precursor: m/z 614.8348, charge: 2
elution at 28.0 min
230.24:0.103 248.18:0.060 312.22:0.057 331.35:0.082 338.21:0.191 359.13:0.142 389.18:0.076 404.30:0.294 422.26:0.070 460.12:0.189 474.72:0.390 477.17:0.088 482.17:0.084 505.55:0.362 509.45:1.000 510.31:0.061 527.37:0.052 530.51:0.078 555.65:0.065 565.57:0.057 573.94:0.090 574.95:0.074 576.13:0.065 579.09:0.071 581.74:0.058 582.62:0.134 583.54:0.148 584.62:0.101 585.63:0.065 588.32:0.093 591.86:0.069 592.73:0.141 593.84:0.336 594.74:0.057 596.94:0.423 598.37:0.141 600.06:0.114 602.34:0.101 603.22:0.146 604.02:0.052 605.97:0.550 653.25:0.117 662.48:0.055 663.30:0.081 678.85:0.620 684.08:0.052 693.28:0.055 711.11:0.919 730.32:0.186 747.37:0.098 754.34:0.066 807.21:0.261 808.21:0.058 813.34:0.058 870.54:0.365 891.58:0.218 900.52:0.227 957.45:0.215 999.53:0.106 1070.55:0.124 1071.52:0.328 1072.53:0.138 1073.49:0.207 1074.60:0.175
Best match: [TMT6plex]-EGWQK[Acetyl]GPR, probability 99%
Modifications: a TMT 6/10/11-plex tag on the N-terminus and acetylation on K5
Cleavages seen: 6 of 7
Protein: DAZ-associated protein 1 (DAZAP1, Q96EP5)
Position in protein: 99-106
Species: Homo sapiens
Precursor neutral mass: 1227.655 Da
Order not fixed by the main ion series: P7-R8
Matched peaks:
* 605.97 = precursor-18^2
* 870.54 = y7
* 900.52 = b5
* 957.45 = b6
* 730.32 = b4
* 359.13 = b1
* 602.34 = b3
* 813.34 = y6
* 312.22 = y3-17

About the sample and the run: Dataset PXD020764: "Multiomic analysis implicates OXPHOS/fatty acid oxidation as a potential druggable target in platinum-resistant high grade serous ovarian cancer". Sample from Homo sapiens. Sample conditions: material: cells; health: high grade serous ovarian cancer; extract: acetyl-lysine peptide enrichment (acetylome); multiplexed conditions: cell line pairs (platinum-sensitive and resistant), carboplatin 8 h, 24 h or vehicle, plus bridge channel. Peptides were generated by digestion with trypsin. Spectra were recorded on Orbitrap Fusion using CID fragmentation. Fragment tolerance: 0.5 m/z.